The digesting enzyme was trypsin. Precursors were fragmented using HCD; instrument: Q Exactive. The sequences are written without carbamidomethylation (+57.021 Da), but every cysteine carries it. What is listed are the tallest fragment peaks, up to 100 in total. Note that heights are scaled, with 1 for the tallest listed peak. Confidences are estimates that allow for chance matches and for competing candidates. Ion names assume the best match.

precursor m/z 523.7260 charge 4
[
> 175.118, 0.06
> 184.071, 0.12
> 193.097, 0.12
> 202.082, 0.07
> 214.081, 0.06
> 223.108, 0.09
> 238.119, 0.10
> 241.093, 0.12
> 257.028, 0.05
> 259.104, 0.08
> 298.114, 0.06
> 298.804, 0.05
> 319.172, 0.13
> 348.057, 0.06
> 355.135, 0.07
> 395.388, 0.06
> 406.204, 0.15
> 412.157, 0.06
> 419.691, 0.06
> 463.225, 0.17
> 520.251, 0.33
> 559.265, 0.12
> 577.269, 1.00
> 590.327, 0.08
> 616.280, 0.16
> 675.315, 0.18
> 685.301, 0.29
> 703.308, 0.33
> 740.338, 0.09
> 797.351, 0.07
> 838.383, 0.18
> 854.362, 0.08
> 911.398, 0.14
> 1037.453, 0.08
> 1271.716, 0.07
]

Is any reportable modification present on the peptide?
None.

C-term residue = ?
The residue is arginine (R).

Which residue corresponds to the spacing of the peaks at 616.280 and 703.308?
Observed 87.028, residue mass 87.032, matched to serine (S).

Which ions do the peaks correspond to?
mz,ion
175.118,y1+ +R
319.172,y3+ +GS
406.204,y4+ +S
463.225,y5+ +G
520.251,y6+ +G
577.269,y7+ +G
740.338,y8+ +Y
797.351,y9+ +G
854.362,y10+ +G
911.398,y11+ +G
559.265,b7+
616.280,b8+ +G
703.308,b9+ +S
1037.453,b13+
223.108,y5-H2O++
685.301,b9-H2O+
675.315,a9+
184.071,internal GGS-H2O
202.082,internal GGS
259.104,internal GGSG

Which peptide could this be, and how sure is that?
GSRGGSGGSYGGGGSGGGYGGGSGSR
Conf.: almost certain, 99%
Could also be: none close

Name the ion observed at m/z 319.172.
Assignment for m/z 319.172: y3+, i.e. the last 3 residues (GSR), charge 1+.